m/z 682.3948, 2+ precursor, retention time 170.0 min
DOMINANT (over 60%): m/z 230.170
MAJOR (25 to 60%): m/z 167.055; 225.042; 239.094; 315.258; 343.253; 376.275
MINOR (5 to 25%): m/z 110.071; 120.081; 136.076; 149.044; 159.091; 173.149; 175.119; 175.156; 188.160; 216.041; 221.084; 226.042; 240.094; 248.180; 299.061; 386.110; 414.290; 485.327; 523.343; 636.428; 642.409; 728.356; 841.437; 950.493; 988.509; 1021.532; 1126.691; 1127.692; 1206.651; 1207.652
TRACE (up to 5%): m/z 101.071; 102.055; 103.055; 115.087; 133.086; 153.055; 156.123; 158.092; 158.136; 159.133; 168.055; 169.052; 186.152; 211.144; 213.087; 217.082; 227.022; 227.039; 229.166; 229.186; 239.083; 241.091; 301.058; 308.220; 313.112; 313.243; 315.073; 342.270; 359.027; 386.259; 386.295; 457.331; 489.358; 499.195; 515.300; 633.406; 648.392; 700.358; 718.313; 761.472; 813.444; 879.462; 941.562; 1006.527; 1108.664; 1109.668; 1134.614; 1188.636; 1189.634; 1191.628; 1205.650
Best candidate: (tmt)-IAAY(ph)LFK(tmt) 99%
Intensity explained: 50% | Backbone bonds with an ion: 6 of 6 | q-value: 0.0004 | Observed mass: 1362.775 Da
Peak labels: immonium F 120.081, immonium Y 136.076, immonium Y(ph) 216.041, intact tag 230.170, a1 315.258, b1 343.253, y1 376.275, int. AAY(ph) 386.110, a2 386.295, b2 414.290, a3 457.331, b3 485.327, int. AAY(ph)L 499.195, y2 523.343, precursor-H3PO4++ 633.406, y3 636.428, a4 700.358, b4 728.356, a5 813.444, b5 841.437, y4 879.462, y5 950.493, b6 988.509, y6 1021.532

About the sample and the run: The sample was sourced from Mus musculus. Experimental condition: method: TMT labelled, phosphopeptide enrichment, LC-MS/MS; extract: phosphotyrosine enrichment. The digest was prepared with trypsin. Precursor fragmentation: HCD.